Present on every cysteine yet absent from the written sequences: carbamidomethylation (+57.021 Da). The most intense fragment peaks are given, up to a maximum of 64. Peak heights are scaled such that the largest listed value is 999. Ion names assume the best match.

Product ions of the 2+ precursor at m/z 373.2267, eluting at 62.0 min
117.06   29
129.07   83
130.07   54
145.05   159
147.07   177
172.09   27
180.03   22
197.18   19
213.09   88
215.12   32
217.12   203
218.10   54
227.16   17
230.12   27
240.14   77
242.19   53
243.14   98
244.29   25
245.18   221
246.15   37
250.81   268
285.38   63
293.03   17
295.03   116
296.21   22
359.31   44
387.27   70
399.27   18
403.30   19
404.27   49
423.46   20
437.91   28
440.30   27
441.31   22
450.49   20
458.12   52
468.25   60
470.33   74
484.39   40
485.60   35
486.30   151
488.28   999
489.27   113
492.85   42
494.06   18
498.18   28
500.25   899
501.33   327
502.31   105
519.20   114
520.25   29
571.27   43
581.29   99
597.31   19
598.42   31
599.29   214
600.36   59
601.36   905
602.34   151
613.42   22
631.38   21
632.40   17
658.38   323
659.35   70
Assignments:
147.07 → y1 +K
359.31 → y3 +VL
488.28 → y4 +E
601.36 → y5 +L
658.38 → y6 +G
145.05 → b2 +SG
387.27 → b4 +LE
486.30 → b5 +V
599.29 → b6 +L
129.07 → y1-H2O
242.19 → y2-H2O
243.14 → y2-NH3
470.33 → y4-H2O
240.14 → b3-H2O
468.25 → b5-H2O
581.29 → b6-H2O
117.06 → a2
230.12 → a3
571.27 → a6
489.27 → y4 iso1
600.36 → b6 iso1
602.34 → y5 iso1
659.35 → y6 iso1
Possible peptides:
1. SGLEVLK, 0.99
Mods: none
Precursor mass error: +0.9 ppm
Backbone bonds with an ion: 6 of 6
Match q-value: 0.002
Residues the ladder does not order: none

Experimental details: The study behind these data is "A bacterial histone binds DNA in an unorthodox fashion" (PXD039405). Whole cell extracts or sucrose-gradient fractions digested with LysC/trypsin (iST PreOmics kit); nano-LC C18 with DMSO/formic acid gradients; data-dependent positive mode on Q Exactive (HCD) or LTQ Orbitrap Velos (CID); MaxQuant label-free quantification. Conditions of this sample: organism: Bdellovibrio bacteriovorus; material: cells; extract: sucrose gradient top fraction (soluble cytosolic proteins); method: LTQ Orbitrap Velos, CID, 120 min stepped gradient. Enzyme: trypsin. Fragmentation used: CID. Fragment masses are of low resolution, good to about 0.5 m/z.